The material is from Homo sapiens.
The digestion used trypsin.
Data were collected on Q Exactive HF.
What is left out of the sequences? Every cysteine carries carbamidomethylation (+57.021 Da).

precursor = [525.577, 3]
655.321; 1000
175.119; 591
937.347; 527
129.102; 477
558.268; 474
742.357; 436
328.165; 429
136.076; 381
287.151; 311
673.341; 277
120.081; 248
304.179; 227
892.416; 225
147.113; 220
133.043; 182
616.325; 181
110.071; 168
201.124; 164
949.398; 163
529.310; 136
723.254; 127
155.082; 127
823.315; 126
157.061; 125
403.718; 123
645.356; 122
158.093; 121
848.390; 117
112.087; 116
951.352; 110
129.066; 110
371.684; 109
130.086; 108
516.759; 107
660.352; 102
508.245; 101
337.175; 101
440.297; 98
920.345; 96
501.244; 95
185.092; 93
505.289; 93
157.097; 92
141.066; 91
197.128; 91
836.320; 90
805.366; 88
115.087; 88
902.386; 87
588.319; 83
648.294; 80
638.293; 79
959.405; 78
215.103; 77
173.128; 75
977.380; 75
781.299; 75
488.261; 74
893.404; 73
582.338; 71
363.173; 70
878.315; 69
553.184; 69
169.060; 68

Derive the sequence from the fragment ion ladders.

Neutral precursor mass: 1573.709 Da, from m/z 525.577 at charge 3+.

y-ion ladder, read starting at the C-terminus, from H2O plus a proton (19.018):
y1 175.119: +156.101 = R
y3 501.244: +326.125 = tentatively Y + Y
y4 558.268: +57.024 = G
y5 655.321: +97.053 = P
y6 742.357: +87.036 = S
y7 902.386: +160.029 = C(+57.02)
y8 959.405: +57.019 = G
Difference between MH+ and the last y ion: 615.31 = residues left unassigned

b ladder from the N-terminus, baseline proton = 1.007:
b2 304.179: +303.172 = perhaps F + R (order unknown)
b4 488.261: +184.082 = perhaps P + S (order unknown)
b5 616.325: +128.064 = Q
b6 673.341: +57.016 = G

Result: [303.172 Da][184.082 Da]QGCSPG[326.125 Da]R, incomplete where a mass is shown.

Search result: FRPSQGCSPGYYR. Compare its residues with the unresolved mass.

Gap 303.172 -> FR (303.170)
Gap 184.082 -> PS (184.085)
Gap 326.125 -> YY (326.127)
Its calculated mass is 1573.710 Da, and the precursor gives 1573.709.

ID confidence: 99%
Annotated peaks: 175.119 -> y1 | 501.244 -> y3 | 558.268 -> y4 | 655.321 -> y5 | 328.165 -> y5++ | 742.357 -> y6 | 371.684 -> y6++ | 902.386 -> y7 | 959.405 -> y8 | 304.179 -> b2 | 488.261 -> b4 | 616.325 -> b5 | 673.341 -> b6 | 337.175 -> b6++ | 158.093 -> y1-NH3 | 638.293 -> y5-NH3 | 363.173 -> y6-NH3++ | 287.151 -> b2-NH3 | 155.082 -> internal-PG | 157.097 -> internal-PS-CO | 185.092 -> internal-PS | 112.087 -> Imm-R-NH3 | 120.081 -> Imm-F | 133.043 -> Imm-C(cam) | 136.076 -> Imm-Y